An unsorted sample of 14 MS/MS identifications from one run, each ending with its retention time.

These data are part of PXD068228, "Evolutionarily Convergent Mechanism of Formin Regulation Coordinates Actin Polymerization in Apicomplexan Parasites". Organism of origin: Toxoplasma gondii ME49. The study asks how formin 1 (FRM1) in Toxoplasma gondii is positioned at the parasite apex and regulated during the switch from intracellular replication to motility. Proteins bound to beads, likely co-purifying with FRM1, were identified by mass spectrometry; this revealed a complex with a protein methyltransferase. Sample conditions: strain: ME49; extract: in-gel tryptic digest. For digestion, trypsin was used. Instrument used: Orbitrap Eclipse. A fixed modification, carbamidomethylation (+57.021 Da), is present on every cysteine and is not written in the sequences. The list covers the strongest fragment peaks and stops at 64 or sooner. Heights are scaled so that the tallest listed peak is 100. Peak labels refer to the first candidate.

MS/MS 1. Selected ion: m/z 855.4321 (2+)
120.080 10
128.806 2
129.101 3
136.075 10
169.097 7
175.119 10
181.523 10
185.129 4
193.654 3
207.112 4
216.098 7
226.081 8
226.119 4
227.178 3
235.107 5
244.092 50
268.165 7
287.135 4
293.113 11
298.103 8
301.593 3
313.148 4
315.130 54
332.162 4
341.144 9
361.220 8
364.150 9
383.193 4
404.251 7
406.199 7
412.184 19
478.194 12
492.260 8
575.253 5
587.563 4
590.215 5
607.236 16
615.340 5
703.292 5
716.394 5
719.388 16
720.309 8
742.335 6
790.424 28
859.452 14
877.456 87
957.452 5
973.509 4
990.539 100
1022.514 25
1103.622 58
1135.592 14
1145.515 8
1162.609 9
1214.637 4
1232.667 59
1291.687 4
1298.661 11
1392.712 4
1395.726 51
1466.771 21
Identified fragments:
* 175.119 = y1+
* 361.220 = y3+
* 492.260 = y4+
* 719.388 = y6+
* 790.424 = y7+
* 877.456 = y8+
* 990.539 = y9+
* 1103.622 = y10+
* 1232.667 = y11+
* 1395.726 = y12+
* 1466.771 = y13+
* 244.092 = b2+
* 315.130 = b3+
* 478.194 = b4+
* 607.236 = b5+
* 859.452 = y8-H2O+
* 973.509 = y9-NH3+
* 226.081 = b2-H2O+
* 298.103 = b3-NH3+
* 590.215 = b5-NH3+
* 703.292 = b6-NH3+
* 216.098 = a2+
* 287.135 = a3+
* 207.112 = int AY-CO
* 227.178 = int IL
* 235.107 = int AY
* 293.113 = int YE
* 332.162 = int LMS
* 364.150 = int EAY
* 406.199 = int YEI
* 136.075 = imm(Y)
Match: NEAYEILSANLMSVR [very high, 99%]
Eluted at 91.9 min

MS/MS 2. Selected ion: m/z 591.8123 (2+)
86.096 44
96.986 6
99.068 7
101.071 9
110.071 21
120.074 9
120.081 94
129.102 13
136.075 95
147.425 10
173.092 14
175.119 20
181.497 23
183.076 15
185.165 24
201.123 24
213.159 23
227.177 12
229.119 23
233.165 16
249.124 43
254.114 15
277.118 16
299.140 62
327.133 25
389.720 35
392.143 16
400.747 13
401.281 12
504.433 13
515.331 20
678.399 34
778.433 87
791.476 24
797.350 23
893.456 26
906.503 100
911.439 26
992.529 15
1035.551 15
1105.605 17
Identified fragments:
* 175.119 = y1+
* 515.331 = y4+
* 678.399 = y5+
* 791.476 = y6+
* 906.503 = y7+
* 1035.551 = y8+
* 277.118 = b2+
* 392.143 = b3+
* 249.124 = a2+
* 185.165 = int IV-CO
* 201.123 = int DL-CO
* 213.159 = int IV
* 229.119 = int DL
* 86.096 = imm(L/I)
* 101.071 = imm(Q)
* 120.081 = imm(F)
* 136.075 = imm(Y)
Match: FEDLYQIVR [very high, 99%]
Eluted at 75.8 min

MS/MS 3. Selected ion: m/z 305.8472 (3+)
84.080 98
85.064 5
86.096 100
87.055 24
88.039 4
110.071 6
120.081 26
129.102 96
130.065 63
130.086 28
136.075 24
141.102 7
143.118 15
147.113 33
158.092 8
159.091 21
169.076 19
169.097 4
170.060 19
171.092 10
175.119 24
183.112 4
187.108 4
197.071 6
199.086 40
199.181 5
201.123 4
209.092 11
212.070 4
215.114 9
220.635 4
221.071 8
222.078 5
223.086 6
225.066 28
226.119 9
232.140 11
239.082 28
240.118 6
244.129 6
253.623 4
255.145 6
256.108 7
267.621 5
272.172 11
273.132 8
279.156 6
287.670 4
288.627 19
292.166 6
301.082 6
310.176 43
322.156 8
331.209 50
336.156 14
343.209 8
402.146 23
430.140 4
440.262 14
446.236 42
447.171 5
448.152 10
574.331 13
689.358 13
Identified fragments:
* 175.119 = y1+
* 232.140 = y2+
* 331.209 = y3+
* 446.236 = y4+
* 574.331 = y5+
* 287.670 = y5++
* 689.358 = y6+
* 158.092 = y1-NH3+
* 215.114 = y2-NH3+
* 279.156 = y5-NH3++
* 199.181 = a2+
* 84.080 = imm(K-NH3)
* 86.096 = imm(L/I)
* 88.039 = imm(D)
Match: LLDKDVGR [very high, 99%]
Eluted at 16.0 min

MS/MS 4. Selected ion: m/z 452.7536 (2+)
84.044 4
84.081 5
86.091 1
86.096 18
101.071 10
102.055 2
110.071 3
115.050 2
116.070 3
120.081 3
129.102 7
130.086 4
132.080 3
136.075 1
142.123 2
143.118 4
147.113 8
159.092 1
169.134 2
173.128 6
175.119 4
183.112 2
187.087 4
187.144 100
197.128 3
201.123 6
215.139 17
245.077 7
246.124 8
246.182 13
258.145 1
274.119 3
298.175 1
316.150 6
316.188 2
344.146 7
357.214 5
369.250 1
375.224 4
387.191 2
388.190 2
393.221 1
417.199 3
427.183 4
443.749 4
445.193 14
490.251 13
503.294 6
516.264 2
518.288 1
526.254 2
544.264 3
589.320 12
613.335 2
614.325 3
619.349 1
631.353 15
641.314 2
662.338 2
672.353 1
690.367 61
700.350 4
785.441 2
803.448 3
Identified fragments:
* 147.113 = y1+
* 246.182 = y2+
* 375.224 = y3+
* 490.251 = y4+
* 589.320 = y5+
* 690.367 = y6+
* 803.448 = y7+
* 215.139 = b2+
* 316.188 = b3+
* 129.102 = y1-H2O+
* 130.086 = y1-NH3+
* 357.214 = y3-H2O+
* 672.353 = y6-H2O+
* 785.441 = y7-H2O+
* 393.221 = y7-H2O++
* 197.128 = b2-H2O+
* 298.175 = b3-H2O+
* 641.314 = b6-H2O+
* 187.144 = a2+
* 443.749 = prec-H2O++
* 173.128 = int TV-CO
* 183.112 = int TV-H2O
* 201.123 = int TV
* 245.077 = int DE
* 316.150 = int TVD
* 344.146 = int VDE
* 445.193 = int TVDE
* 84.044 = imm(E-H2O)
* 84.081 = imm(K-NH3)
* 86.096 = imm(L/I)
* 102.055 = imm(E)
Match: TLTVDEVK [very high, 99%]
Eluted at 28.5 min

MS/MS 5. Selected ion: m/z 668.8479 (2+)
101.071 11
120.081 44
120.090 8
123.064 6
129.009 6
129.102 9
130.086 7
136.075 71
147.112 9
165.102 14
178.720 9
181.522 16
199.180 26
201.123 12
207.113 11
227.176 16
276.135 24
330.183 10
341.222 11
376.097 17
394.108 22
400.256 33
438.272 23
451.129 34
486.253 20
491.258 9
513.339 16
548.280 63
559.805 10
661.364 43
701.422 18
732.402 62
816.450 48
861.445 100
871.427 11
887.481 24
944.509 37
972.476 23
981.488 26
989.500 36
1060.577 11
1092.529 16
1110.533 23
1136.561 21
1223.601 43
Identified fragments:
* 491.258 = y4+
* 548.280 = y5+
* 661.364 = y6+
* 732.402 = y7+
* 861.445 = y8+
* 989.500 = y9+
* 1136.561 = y10+
* 1223.601 = y11+
* 201.123 = b2+
* 972.476 = y9-NH3+
* 486.253 = y9-H2O++
* 330.183 = b3-H2O+
* 276.135 = int FQ
* 101.071 = imm(Q)
* 120.081 = imm(F)
Match: ISFQEALGNTTR [very high, 99%]
Eluted at 62.4 min

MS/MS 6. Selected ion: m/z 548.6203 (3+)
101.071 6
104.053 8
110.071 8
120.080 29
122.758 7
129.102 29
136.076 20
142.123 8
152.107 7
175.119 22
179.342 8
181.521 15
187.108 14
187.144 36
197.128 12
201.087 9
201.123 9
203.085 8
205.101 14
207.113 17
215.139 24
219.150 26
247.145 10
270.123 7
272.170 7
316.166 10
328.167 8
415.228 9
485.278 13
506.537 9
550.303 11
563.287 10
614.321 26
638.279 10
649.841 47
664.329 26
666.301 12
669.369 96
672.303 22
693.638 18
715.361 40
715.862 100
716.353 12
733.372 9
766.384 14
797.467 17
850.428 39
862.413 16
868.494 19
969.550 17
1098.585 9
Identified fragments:
* 175.119 = y1+
* 272.170 = y2+
* 669.369 = y6+
* 797.467 = y7+
* 868.494 = y8+
* 969.550 = y9+
* 485.278 = y9++
* 1098.585 = y10+
* 614.321 = y11++
* 649.841 = y12++
* 715.361 = y13++
* 215.139 = b2+
* 197.128 = b2-H2O+
* 328.167 = b3-H2O+
* 187.144 = a2+
* 201.087 = int AE
* 203.085 = int MA
* 101.071 = imm(Q)
* 104.053 = imm(M)
Match: LTMAEETAKPQATPR [very high, 99%]
Eluted at 26.5 min

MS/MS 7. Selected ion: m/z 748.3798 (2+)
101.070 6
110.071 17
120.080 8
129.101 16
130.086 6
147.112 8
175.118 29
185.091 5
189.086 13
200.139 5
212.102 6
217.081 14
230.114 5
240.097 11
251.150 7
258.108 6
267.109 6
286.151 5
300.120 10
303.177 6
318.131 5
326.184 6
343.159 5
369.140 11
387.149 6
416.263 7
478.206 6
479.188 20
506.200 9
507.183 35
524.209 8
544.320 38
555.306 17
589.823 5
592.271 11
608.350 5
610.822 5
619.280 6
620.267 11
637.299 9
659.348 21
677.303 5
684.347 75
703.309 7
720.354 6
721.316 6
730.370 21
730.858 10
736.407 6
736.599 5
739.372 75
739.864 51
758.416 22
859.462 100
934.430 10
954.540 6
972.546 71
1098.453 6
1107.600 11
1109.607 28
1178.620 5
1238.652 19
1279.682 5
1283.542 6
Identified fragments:
* 175.118 = y1+
* 303.177 = y2+
* 416.263 = y3+
* 544.320 = y4+
* 659.348 = y5+
* 758.416 = y6+
* 859.462 = y7+
* 972.546 = y8+
* 1109.607 = y9+
* 555.306 = y9++
* 1238.652 = y10+
* 684.347 = y11++
* 258.108 = b2+
* 387.149 = b3+
* 524.209 = b4+
* 637.299 = b5+
* 286.151 = y2-NH3+
* 954.540 = y8-H2O+
* 610.822 = y10-H2O++
* 240.097 = b2-H2O+
* 369.140 = b3-H2O+
* 506.200 = b4-H2O+
* 507.183 = b4-NH3+
* 619.280 = b5-H2O+
* 620.267 = b5-NH3+
* 721.316 = b6-NH3+
* 934.430 = b8-H2O+
* 101.070 = a1+
* 230.114 = a2+
* 739.372 = prec-H2O++
* 739.864 = prec-NH3++
* 251.150 = int HL
* 267.109 = int EH
* 343.159 = int VDQ
* 110.071 = imm(H)
Match: QEEHLTVDQLQR [very high, 99%]
Eluted at 33.1 min

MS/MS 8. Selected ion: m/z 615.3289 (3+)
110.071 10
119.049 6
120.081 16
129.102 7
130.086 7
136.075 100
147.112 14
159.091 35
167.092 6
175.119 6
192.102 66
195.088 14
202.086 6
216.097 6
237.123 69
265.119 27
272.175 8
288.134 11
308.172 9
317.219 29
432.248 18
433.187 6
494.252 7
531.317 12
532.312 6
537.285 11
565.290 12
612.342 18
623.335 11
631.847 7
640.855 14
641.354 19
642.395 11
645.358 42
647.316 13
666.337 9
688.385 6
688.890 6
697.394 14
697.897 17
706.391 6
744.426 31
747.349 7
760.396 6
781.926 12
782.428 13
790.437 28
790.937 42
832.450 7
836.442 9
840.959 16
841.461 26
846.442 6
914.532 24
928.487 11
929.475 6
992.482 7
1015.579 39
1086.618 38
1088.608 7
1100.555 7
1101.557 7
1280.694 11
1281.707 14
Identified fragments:
* 147.112 = y1+
* 317.219 = y3+
* 432.248 = y4+
* 531.317 = y5+
* 645.358 = y6+
* 744.426 = y7+
* 914.532 = y9+
* 1015.579 = y10+
* 1086.618 = y11+
* 612.342 = y12++
* 1280.694 = y13+
* 640.855 = y13++
* 697.394 = y14++
* 790.437 = y15++
* 840.959 = y16++
* 265.119 = b2+
* 1100.555 = b10+
* 129.102 = y1-H2O+
* 130.086 = y1-NH3+
* 631.847 = y13-H2O++
* 688.385 = y14-H2O++
* 781.926 = y15-NH3++
* 832.450 = y16-NH3++
* 433.187 = b3-H2O+
* 237.123 = a2+
* 167.092 = int GH-CO
* 195.088 = int GH
* 288.134 = int TW
* 308.172 = int LGH
* 494.252 = int WLGH
* 110.071 = imm(H)
* 136.075 = imm(Y)
* 159.091 = imm(W)
* 641.354 = y13++ iso1
* 688.890 = y14-H2O++ iso1
* 697.897 = y14++ iso1
* 782.428 = y15-NH3++ iso1
* 790.937 = y15++ iso1
* 841.461 = y16++ iso1
* 1101.557 = b10+ iso1
* 1281.707 = y13+ iso1
Match: YTWLGHATGLVNVDGLK [very high, 99%]
Eluted at 80.9 min

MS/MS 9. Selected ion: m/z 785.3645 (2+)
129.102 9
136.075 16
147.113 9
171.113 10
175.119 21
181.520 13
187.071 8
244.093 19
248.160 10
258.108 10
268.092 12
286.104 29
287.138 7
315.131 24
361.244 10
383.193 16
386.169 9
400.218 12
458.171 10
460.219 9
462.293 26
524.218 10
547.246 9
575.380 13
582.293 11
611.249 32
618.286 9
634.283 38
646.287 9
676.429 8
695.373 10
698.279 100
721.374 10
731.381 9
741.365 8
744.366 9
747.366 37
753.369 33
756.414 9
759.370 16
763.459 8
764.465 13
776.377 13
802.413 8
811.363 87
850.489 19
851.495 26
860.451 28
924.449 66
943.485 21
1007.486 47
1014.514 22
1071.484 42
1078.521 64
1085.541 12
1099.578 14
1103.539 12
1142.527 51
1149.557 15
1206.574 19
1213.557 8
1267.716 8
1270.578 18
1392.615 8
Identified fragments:
* 175.119 = y1+
* 524.218 = y4+
* 611.249 = y5+
* 698.279 = y6+
* 811.363 = y7+
* 924.449 = y8+
* 1071.484 = y9+
* 1142.527 = y10+
* 1213.557 = y11+
* 1270.578 = y12+
* 171.113 = b2+
* 646.287 = b7+
* 759.370 = b8+
* 460.219 = y4-CH4SO+
* 547.246 = y5-CH4SO+
* 634.283 = y6-CH4SO+
* 747.366 = y7-CH4SO+
* 860.451 = y8-CH4SO+
* 1007.486 = y9-CH4SO+
* 1078.521 = y10-CH4SO+
* 1149.557 = y11-CH4SO+
* 1206.574 = y12-CH4SO+
* 582.293 = b7-CH4SO+
* 695.373 = b8-CH4SO+
* 741.365 = b8-H2O+
* 731.381 = a8+
* 753.369 = prec-CH4SO++
* 244.093 = int GEG
* 258.108 = int EGA
* 315.131 = int GEGA
Match: IGEGAAM[Oxidation]LLSSSM[Oxidation]DR [very high, 99%]
Eluted at 58.2 min

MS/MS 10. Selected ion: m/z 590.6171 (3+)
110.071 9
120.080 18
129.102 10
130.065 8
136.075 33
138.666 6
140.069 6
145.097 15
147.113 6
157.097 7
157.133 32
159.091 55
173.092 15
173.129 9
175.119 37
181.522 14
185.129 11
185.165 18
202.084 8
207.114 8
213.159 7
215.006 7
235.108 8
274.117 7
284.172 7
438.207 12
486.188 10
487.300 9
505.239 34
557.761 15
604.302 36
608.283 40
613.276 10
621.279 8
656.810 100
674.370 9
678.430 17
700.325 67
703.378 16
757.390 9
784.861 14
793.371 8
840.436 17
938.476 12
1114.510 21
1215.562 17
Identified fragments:
* 175.119 = y1+
* 505.239 = y5+
* 604.302 = y6+
* 703.378 = y7+
* 840.436 = y8+
* 1114.510 = y11+
* 557.761 = y11++
* 1215.562 = y12+
* 608.283 = y12++
* 656.810 = y13++
* 700.325 = y14++
* 793.371 = y15++
* 185.129 = b2+
* 157.133 = a2+
* 129.102 = int VG-CO
* 157.097 = int VG
* 274.117 = int WS
* 110.071 = imm(H)
* 159.091 = imm(W)
Match: ALWSPTGGCHVVGSADR [very high, 99%]
Eluted at 49.8 min

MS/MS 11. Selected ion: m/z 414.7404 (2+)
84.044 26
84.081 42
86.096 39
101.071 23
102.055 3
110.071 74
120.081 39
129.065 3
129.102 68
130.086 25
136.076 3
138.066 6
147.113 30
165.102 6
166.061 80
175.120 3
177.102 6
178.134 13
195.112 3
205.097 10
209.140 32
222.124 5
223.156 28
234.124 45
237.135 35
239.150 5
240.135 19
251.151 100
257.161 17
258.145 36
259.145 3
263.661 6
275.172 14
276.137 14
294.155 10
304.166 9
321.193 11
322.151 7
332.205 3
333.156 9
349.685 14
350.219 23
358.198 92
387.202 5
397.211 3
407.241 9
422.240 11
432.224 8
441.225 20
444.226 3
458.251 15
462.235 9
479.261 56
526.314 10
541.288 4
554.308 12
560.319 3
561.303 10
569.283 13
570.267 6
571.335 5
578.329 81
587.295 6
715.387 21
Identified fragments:
* 147.113 = y1+
* 275.172 = y2+
* 422.240 = y3+
* 479.261 = y4+
* 240.135 = y4++
* 578.329 = y5+
* 715.387 = y6+
* 358.198 = y6++
* 251.151 = b2+
* 350.219 = b3+
* 407.241 = b4+
* 554.308 = b5+
* 129.102 = y1-H2O+
* 130.086 = y1-NH3+
* 257.161 = y2-H2O+
* 258.145 = y2-NH3+
* 462.235 = y4-NH3+
* 561.303 = y5-NH3+
* 349.685 = y6-NH3++
* 332.205 = b3-H2O+
* 223.156 = a2+
* 526.314 = a5+
* 177.102 = int GF-CO
* 205.097 = int GF
* 209.140 = int HV-CO
* 237.135 = int HV
* 276.137 = int FQ
* 294.155 = int HVG
* 304.166 = int VGF
* 333.156 = int GFQ
* 432.224 = int VGFQ
* 441.225 = int HVGF
* 84.044 = imm(Q-NH3)
* 84.081 = imm(K-NH3)
* 86.096 = imm(L/I)
* 101.071 = imm(Q)
* 110.071 = imm(H)
* 120.081 = imm(F)
Match: IHVGFQK [very high, 99%]
Eluted at 18.9 min

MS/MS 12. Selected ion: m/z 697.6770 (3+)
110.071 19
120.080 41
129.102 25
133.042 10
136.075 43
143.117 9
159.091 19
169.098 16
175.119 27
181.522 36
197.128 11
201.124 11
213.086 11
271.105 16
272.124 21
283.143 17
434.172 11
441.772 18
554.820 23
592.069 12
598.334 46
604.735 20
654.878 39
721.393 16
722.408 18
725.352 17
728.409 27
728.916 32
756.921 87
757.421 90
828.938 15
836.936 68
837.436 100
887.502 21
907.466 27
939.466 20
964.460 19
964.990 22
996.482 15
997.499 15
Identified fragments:
* 175.119 = y1+
* 441.772 = y7++
* 554.820 = y9++
* 598.334 = y10++
* 654.878 = y11++
* 728.409 = y12++
* 756.921 = y13++
* 836.936 = y14++
* 996.482 = y17++
* 272.124 = b3+
* 120.080 = imm(F)
* 133.042 = imm(C(cam))
* 728.916 = y12++ iso1
* 757.421 = y13++ iso1
* 837.436 = y14++ iso1
Match: VDGM[Oxidation]CGFLSPEFPPRPLR [very high, 99%]
Eluted at 81.1 min

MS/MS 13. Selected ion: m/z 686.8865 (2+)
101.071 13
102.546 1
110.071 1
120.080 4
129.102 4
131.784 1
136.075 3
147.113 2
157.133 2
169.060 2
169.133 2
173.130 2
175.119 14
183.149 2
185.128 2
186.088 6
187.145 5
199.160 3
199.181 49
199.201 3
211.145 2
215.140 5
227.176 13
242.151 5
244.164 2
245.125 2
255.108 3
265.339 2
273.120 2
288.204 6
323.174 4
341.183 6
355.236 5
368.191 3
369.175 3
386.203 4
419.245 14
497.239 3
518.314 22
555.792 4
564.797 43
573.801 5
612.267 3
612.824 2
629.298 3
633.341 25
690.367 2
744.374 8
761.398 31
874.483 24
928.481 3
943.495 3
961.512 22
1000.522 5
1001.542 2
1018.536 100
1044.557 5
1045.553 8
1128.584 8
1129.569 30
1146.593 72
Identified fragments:
* 175.119 = y1+
* 288.204 = y2+
* 419.245 = y3+
* 518.314 = y4+
* 633.341 = y5+
* 761.398 = y6+
* 874.483 = y7+
* 961.512 = y8+
* 1018.536 = y9+
* 1146.593 = y10+
* 573.801 = y10++
* 227.176 = b2+
* 355.236 = b3+
* 744.374 = y6-NH3+
* 1000.522 = y9-H2O+
* 1128.584 = y10-H2O+
* 1129.569 = y10-NH3+
* 564.797 = y10-H2O++
* 199.181 = a2+
* 186.088 = int QG
* 242.151 = int IQ
* 255.108 = int QGS-H2O
* 273.120 = int QGS
* 386.203 = int IQGS
* 101.071 = imm(Q)
Match: LIQGSLQDVMIR [very high, 99%]
Eluted at 73.8 min

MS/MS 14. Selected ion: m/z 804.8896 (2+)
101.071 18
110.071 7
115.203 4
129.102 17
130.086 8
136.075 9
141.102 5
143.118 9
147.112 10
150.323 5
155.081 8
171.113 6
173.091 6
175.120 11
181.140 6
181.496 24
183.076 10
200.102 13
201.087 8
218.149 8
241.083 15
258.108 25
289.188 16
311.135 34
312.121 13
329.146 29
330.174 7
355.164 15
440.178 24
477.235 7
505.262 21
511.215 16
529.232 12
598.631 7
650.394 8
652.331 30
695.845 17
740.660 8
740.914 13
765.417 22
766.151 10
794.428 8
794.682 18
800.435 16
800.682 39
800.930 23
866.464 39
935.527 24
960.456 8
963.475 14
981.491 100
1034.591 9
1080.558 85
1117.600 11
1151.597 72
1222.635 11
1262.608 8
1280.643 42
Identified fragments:
* 147.112 = y1+
* 218.149 = y2+
* 289.188 = y3+
* 505.262 = y5+
* 652.331 = y6+
* 765.417 = y7+
* 866.464 = y8+
* 981.491 = y9+
* 1080.558 = y10+
* 1151.597 = y11+
* 1280.643 = y12+
* 201.087 = b2+
* 329.146 = b3+
* 529.232 = b5+
* 129.102 = y1-H2O+
* 130.086 = y1-NH3+
* 963.475 = y9-H2O+
* 695.845 = y13-H2O++
* 183.076 = b2-H2O+
* 311.135 = b3-H2O+
* 312.121 = b3-NH3+
* 440.178 = b4-H2O+
* 511.215 = b5-H2O+
* 173.091 = a2+
* 143.118 = int AV-CO
* 171.113 = int AV
* 200.102 = int AQ
* 258.108 = int QE
* 477.235 = int DTIF
* 101.071 = imm(Q)
Match: EAQEAVDTIFSEAAK [very high, 99%]
Eluted at 74.1 min